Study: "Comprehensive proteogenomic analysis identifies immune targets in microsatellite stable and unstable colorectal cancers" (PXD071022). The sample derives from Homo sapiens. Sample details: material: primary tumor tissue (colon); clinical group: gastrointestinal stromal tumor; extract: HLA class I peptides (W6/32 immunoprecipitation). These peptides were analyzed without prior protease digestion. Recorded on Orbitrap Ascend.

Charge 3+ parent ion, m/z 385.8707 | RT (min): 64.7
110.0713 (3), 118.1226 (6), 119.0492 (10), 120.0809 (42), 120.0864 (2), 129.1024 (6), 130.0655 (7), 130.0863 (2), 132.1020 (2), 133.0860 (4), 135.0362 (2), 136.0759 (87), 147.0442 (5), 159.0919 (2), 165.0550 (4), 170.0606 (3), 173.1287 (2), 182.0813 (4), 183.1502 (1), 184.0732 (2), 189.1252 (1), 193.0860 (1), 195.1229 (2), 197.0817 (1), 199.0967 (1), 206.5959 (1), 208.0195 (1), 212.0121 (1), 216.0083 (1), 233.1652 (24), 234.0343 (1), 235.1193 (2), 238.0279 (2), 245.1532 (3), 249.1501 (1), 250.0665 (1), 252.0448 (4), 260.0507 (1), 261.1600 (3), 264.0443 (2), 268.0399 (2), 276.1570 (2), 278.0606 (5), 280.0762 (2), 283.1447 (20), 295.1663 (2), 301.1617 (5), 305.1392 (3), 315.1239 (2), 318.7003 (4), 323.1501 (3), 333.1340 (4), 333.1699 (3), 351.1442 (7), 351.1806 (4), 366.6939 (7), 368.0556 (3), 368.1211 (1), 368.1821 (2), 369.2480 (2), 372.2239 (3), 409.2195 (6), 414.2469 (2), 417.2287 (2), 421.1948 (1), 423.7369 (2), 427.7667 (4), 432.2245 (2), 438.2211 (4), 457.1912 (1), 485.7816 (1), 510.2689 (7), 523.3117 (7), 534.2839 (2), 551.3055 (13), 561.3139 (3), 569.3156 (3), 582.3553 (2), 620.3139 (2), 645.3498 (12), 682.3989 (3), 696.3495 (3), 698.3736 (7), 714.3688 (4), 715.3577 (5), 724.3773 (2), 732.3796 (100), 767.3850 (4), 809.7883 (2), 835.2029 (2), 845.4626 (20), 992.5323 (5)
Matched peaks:
m/z 182.0813: y1
m/z 295.1663: y2
m/z 432.2245: y3
m/z 645.3498: y5
m/z 732.3796: y6
m/z 366.6939: y6^2
m/z 845.4626: y7
m/z 992.5323: y8
m/z 724.3773: b6
m/z 714.3688: y6-18
m/z 715.3577: y6-17
m/z 283.1447: a2
m/z 233.1652: FI-28 internal
m/z 261.1600: FI internal
m/z 301.1617: SGR internal
m/z 414.2469: ISGR internal
m/z 438.2211: SGRH internal
m/z 110.0713: imm H
m/z 120.0809: imm F
m/z 136.0759: imm Y
Candidates, best first:
1. YFISGRHLY (confidence 99%)
Modified residues: none
Mass error: +2.6 ppm
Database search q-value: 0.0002
Observed mass: 1154.590 Da
Order taken from the database: G5-R6